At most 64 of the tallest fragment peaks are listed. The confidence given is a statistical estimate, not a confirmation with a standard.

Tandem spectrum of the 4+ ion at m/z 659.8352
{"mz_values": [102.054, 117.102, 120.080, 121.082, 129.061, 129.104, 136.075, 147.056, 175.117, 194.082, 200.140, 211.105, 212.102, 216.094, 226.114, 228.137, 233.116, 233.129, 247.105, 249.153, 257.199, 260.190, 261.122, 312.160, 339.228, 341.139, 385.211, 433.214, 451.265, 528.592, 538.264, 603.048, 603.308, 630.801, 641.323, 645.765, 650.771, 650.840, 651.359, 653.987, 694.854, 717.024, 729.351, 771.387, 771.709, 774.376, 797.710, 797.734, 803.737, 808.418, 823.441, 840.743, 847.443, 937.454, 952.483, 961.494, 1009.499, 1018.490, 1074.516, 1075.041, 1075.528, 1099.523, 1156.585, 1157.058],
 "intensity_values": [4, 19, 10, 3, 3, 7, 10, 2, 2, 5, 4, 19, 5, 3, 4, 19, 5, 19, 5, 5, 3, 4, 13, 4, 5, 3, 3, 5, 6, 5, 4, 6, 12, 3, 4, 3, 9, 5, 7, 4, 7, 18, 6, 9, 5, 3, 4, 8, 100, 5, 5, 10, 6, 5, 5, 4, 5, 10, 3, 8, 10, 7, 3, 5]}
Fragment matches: 803.737 = y18+++, 233.129 = int PY-CO, 228.137 = b2, 211.105 = b2-NH3, 717.024 = y16+++, 261.122 = int PY, 120.080 = imm F, 136.075 = imm Y, 1018.490 = y15++, 771.387 = y17+++, 1075.041 = y16++, 694.854 = y10++, 603.048 = y18++++, 729.351 = b17+++, 451.265 = y3, 808.418 = y6, 937.454 = y7, 952.483 = y14-NH3++, 1009.499 = y15-H2O++, 102.054 = imm E, 200.140 = a2, 1074.516 = y8, 1156.585 = y17++, 630.801 = y9++, 175.117 = y1
Sequence: VQPYLDEFQKKWHEEVEIYR
Match confidence: 99%
Elemental formula: C123H178N30O35 | Calculated mass: 2635.3071 Da | Matched intensity: 58% | Backbone bonds with an ion: 11 of 19 | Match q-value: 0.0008 | Source protein: Apolipoprotein A-I (APOA1, P15497) | Location: 120-139 | Protein's organism: Bos taurus | Precursor neutral mass: 2635.312 Da | Order not shown by the fragments: V1-Q2, D6-K10, E15-E17, I18-Y19

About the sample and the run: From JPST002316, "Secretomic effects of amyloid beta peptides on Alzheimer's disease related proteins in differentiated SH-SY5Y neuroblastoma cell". Organism: Homo sapiens. Conditions of this sample: strain: SH-SY5Y; material: culture medium (secretome); differentiation: retinoic acid and BDNF; dose: 100 µg/mL; medium: DMEM with 10% FBS; method: nanoLC ZenoTOF 7600 DDA. Proteins were cut into peptides with trypsin. Dissociation method: HCD.